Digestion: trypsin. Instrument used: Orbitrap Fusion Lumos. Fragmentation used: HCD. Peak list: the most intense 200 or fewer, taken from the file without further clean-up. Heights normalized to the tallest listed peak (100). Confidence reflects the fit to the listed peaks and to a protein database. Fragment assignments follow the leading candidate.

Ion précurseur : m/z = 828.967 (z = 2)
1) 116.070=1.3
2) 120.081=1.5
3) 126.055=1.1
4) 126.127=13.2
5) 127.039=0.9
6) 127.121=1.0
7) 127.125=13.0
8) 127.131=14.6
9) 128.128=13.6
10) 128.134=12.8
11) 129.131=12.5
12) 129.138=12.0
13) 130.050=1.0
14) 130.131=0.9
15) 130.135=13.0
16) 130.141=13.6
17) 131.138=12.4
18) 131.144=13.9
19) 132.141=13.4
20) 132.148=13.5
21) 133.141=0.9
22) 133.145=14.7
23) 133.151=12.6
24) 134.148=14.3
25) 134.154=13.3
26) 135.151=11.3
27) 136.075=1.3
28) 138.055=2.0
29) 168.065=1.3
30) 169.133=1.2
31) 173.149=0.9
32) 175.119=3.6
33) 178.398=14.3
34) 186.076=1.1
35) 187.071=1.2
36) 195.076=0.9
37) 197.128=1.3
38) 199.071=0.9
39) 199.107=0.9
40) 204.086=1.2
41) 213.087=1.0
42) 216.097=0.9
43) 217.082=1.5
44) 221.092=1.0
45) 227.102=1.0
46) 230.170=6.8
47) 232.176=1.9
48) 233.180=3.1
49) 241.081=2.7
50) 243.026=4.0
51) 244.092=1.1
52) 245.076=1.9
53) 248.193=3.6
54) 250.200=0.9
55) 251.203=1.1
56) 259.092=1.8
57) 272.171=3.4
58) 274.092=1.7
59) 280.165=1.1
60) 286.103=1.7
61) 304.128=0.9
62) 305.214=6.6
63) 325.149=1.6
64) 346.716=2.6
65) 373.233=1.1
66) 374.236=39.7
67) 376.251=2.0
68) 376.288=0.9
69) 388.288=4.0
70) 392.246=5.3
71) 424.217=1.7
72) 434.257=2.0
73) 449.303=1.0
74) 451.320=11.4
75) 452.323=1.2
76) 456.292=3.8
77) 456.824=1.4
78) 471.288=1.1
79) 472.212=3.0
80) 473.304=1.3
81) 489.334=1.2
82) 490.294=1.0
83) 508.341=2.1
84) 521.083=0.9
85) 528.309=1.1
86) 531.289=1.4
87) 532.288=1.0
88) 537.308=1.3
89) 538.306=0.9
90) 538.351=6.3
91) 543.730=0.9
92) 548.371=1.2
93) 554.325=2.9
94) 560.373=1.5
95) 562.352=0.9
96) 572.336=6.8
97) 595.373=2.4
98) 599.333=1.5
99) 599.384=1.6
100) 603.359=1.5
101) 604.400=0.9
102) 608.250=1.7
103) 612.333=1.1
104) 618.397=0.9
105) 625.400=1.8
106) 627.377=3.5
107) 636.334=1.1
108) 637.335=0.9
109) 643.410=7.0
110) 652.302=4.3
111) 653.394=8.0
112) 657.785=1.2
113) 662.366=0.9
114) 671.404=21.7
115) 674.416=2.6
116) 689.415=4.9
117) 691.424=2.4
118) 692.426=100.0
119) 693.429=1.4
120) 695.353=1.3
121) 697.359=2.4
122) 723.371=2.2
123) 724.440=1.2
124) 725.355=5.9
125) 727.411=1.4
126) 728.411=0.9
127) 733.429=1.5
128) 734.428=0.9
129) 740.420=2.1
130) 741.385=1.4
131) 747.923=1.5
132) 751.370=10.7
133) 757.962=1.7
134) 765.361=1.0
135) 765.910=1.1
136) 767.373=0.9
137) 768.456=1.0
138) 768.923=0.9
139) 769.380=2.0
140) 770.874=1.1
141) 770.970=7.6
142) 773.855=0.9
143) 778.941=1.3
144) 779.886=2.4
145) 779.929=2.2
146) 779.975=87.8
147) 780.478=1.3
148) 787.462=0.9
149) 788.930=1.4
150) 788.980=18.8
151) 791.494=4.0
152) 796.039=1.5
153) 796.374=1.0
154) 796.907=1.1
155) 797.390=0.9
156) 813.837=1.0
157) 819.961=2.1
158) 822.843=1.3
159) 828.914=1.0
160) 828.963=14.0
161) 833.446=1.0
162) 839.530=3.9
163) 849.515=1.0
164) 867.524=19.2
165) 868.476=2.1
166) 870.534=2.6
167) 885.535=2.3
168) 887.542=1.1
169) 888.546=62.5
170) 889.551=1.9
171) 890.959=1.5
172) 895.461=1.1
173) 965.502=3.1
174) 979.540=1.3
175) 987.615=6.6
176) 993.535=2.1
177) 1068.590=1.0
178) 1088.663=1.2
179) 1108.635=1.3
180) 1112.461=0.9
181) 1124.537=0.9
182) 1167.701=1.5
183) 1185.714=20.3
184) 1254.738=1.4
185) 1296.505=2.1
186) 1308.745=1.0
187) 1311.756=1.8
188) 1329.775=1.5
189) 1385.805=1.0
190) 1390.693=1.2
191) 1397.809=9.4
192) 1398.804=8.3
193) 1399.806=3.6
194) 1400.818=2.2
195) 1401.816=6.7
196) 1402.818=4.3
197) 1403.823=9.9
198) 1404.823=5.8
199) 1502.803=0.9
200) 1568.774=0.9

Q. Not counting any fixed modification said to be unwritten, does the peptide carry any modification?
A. Yes. Mods: a TMTpro tag on the N-terminus, phosphorylation on S1 and a TMTpro tag on K10.

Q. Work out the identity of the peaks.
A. 126.127 = tag reporter | 127.121 = tag reporter | 127.125 = tag reporter | 127.131 = tag reporter | 128.128 = tag reporter | 128.134 = tag reporter | 129.131 = tag reporter | 129.138 = tag reporter | 130.131 = tag reporter | 130.135 = tag reporter | 130.141 = tag reporter | 131.138 = tag reporter | 131.144 = tag reporter | 132.141 = tag reporter | 132.148 = tag reporter | 133.141 = tag reporter | 133.145 = tag reporter | 133.151 = tag reporter | 134.148 = tag reporter | 134.154 = tag reporter | 135.151 = tag reporter | 169.133 = int(VP-CO) | 197.128 = int(VP) | 199.107 = int(PT) | 305.214 = cleaved tag | 451.320 = y1 | 452.323 = y1 M+1 | 471.288 = b2-H3PO4 | 472.212 = b1 | 538.351 = y2 | 572.336 = b3-H3PO4 | 595.373 = y3 | 652.302 = b3-H2O | 671.404 = b4-H3PO4 | 674.416 = y4-H2O | 692.426 = y4 | 693.429 = y4 M+1 | 741.385 = a4 | 751.370 = b4-H2O | 768.456 = b5-H3PO4 | 769.380 = b4 | 779.975 = precursor-H3PO4^2 | 780.478 = precursor-H3PO4^2 M+1 | 791.494 = y5 | 819.961 = precursor-H2O^2 | 828.963 = precursor^2 | 867.524 = b6-H3PO4 | 870.534 = y6-H2O | 888.546 = y6 | 889.551 = y6 M+1 | 965.502 = b6 | 987.615 = y7 | 1088.663 = y8 | 1108.635 = b9-H3PO4 | 1167.701 = y9-H2O | 1185.714 = y9

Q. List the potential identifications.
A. [TMTpro]-S[Phospho]PTVPVPGSK[TMTpro]
Confidence in the match: secure
Alternative assignments: none

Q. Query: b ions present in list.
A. b1, b4 and b6.

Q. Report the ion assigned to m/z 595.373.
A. The ion y3 accounts for m/z 595.373: the last 3 residues (GSK), charge 1+.